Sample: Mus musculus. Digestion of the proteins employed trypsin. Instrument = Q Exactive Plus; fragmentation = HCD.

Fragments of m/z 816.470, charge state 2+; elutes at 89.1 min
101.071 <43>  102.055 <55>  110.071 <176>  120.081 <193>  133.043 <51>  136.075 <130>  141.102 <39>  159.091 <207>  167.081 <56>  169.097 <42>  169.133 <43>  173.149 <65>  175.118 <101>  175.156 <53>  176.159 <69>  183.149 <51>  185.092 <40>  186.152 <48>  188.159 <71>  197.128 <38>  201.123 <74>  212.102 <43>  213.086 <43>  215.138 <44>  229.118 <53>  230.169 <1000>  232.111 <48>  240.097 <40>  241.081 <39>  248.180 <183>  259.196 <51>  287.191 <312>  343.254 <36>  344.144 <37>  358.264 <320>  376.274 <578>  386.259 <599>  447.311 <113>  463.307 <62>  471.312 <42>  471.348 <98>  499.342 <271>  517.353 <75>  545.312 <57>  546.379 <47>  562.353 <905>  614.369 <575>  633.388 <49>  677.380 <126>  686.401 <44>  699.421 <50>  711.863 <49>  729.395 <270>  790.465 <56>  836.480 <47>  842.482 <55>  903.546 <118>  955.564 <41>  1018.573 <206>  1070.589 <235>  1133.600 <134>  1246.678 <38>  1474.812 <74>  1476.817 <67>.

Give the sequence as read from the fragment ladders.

Given a precursor m/z of 816.470 and a charge of 2+, the neutral mass equals 1630.925 Da.

For the y series, read from the C-terminus and start from water plus a proton (19.018):
y1 376.274: +357.256 = K(+229.16)
y2 562.353: +186.079 = W
y3 677.380: +115.027 = D
y4 790.465: +113.085 = L/I
y5 903.546: +113.081 = L/I
y6 1018.573: +115.027 = D
y7 1133.600: +115.027 = a gap consistent with D
y8 1246.678: +113.078 = L/I
The whole peptide (MH+) lies 385.25 above the last y ion, matching a gap that could be R, or G + V, after taking off the terminal +229.16

b ions read from the N-terminal end; the starting point is a proton (1.007):
b1 287.191: +286.184 = G with the terminal +229.16
b2 386.259: +99.068 = V
b3 499.342: +113.083 = L/I
b4 614.369: +115.027 = a gap consistent with D
b5 729.395: +115.026 = D
b6 842.482: +113.087 = L/I
b7 955.564: +113.082 = L/I
b8 1070.589: +115.025 = D
Final b -> MH+ less water: 543.33 = a gap that could be K(+229.16) + W

These singly charged ions give only part of the sequence: [TMT6plex]-GVL[115.027]DLLDWK[TMT6plex]. L is written for L/I.

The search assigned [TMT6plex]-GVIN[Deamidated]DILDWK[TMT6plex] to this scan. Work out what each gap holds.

115.027 = N[Deamidated] (calculated 115.027)
The whole peptide comes to 1630.934 Da, against 1630.925 measured.

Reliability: firm
Interpreted peaks: 376.274 is y1, 562.353 is y2, 677.380 is y3, 790.465 is y4, 903.546 is y5, 1018.573 is y6, 1133.600 is y7, 1246.678 is y8, 287.191 is b1, 386.259 is b2, 499.342 is b3, 614.369 is b4, 729.395 is b5, 842.482 is b6, 955.564 is b7, 1070.589 is b8, 259.196 is a1, 358.264 is a2, 471.348 is a3, 201.123 is IN[Deamidated]-28 internal, 229.118 is IN[Deamidated] internal, 344.144 is IN[Deamidated]D internal, 159.091 is immonium W, 230.169 is tag ion